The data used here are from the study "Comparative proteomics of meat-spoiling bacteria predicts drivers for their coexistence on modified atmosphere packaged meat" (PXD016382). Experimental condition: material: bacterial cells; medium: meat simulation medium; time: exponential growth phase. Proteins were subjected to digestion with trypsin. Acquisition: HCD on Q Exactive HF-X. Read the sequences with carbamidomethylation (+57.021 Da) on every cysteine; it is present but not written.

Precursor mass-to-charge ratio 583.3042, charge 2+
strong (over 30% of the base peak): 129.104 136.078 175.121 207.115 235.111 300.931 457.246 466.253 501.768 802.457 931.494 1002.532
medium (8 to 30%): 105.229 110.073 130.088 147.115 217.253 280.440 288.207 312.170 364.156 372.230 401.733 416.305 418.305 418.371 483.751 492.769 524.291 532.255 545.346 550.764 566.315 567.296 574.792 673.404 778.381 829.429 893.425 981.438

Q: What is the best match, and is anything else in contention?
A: YAEEQEKIR
ID confidence: firm, 99%

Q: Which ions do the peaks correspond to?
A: imm(Y) (136.078) | y1 (175.121) | a2 (207.115) | b2 (235.111) | y2 (288.207) | b3 (364.156) | y6++ (401.733) | y3 (416.305) | y7-H2O++ (457.246) | y7++ (466.253) | y8-H2O++ (492.769) | y8++ (501.768) | y4 (545.346) | parent-NH3++ (574.792) | y5 (673.404) | y6 (802.457) | y7 (931.494) | y8 (1002.532)

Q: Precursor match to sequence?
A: The calculated m/z is 583.2960, so the error is +14.0 ppm.

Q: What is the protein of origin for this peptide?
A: DNA-directed RNA polymerase subunit beta (rpoB, A0AAW8RC42, Carnobacterium divergens), residues 1171 to 1179 (not unique: other genes encoding it, 1).